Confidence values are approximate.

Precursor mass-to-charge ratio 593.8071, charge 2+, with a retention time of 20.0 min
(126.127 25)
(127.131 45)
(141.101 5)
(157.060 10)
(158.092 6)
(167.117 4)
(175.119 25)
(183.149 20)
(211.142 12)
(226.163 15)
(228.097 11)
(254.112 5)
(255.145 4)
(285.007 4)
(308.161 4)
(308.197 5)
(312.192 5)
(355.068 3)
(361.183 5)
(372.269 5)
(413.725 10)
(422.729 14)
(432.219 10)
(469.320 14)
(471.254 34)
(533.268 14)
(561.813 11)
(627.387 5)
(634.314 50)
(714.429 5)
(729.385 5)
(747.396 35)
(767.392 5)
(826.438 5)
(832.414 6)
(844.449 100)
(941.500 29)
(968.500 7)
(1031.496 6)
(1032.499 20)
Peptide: SSAPPLTTAADR (prob. 99%)
Modified residues: none
Calculated monoisotopic mass: 1185.5990 Da
Precursor mass error: +0.6 ppm
Bond coverage: 8 of 11
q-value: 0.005
Protein's organism: Actinosynnema pretiosum
Measured neutral mass: 1185.600 Da
Specificity: one end was not made by the enzyme
Peak annotations:
(126.127 25) none
(127.131 45) none
(141.101 5) none
(157.060 10) b2-H2O
(158.092 6) y1-NH3
(167.117 4) none
(175.119 25) y1
(183.149 20) int(PL-CO)
(211.142 12) int(PL)
(226.163 15) none
(228.097 11) b3-H2O
(254.112 5) none
(255.145 4) none
(285.007 4) none
(308.161 4) none
(308.197 5) int(PPL)
(312.192 5) int(PLT)
(355.068 3) none
(361.183 5) y3
(372.269 5) none
(413.725 10) y8-H2O++
(422.729 14) y8++
(432.219 10) y4
(469.320 14) none
(471.254 34) y9++
(533.268 14) y5
(561.813 11) none
(627.387 5) none
(634.314 50) y6
(714.429 5) none
(729.385 5) y7-H2O
(747.396 35) y7
(767.392 5) none
(826.438 5) none
(832.414 6) none
(844.449 100) y8
(941.500 29) y9
(968.500 7) none
(1031.496 6) none
(1032.499 20) none

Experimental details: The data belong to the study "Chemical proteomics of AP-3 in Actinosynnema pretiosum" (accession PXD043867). This one is from Actinosynnema pretiosum. Experimental condition: strain: ATCC 31280; material: mycelium cell lysate; genotype: wild type; extract: photoaffinity probe pull-down, streptavidin enrichment; tmt mix: dead-YNE control probe (126) and QG-YNE AP-3 probe (127). The protease here was trypsin. Fragmentation by HCD; spectra measured on Orbitrap Fusion Lumos.